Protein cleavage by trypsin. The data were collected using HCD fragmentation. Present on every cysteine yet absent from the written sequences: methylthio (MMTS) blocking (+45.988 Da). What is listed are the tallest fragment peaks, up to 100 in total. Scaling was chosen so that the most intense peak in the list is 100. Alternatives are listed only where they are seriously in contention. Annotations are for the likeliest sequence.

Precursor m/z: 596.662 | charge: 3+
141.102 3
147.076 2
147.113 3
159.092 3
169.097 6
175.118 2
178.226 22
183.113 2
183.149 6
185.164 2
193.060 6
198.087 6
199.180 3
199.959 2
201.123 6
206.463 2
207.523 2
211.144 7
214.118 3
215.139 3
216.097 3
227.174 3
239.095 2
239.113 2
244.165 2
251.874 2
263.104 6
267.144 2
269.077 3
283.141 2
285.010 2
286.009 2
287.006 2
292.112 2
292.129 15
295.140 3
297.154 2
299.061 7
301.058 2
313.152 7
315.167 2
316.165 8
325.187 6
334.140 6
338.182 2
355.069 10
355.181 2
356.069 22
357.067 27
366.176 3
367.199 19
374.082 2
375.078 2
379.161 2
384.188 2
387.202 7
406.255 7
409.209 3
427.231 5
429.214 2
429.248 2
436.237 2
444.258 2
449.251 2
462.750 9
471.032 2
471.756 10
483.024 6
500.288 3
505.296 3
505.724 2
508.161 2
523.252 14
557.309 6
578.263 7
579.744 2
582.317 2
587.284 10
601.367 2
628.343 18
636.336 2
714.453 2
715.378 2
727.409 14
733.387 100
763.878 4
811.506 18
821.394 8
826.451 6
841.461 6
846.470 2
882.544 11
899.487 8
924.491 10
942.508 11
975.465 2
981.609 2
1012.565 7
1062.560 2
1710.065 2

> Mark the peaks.
- 147.113: y1
- 409.209: y3
- 523.252: y4
- 636.336: y5
- 733.387: y6
- 367.199: y6^2
- 846.470: y7
- 169.097: b2
- 316.165: b3
- 387.202: b4
- 500.288: b5
- 628.343: b6
- 727.409: b7
- 841.461: b8
- 942.508: b9
- 715.378: y6-H2O
- 924.491: b9-H2O
- 141.102: a2
- 297.154: int. VNT-H2O
- 315.167: int. VNT
- 325.187: int. PLN
- 429.248: int. PFAL
- 557.309: int. PFALQ
- 587.284: int. PLNFD

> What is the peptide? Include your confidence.
1) APFALQVNTLPLNFDK (99%)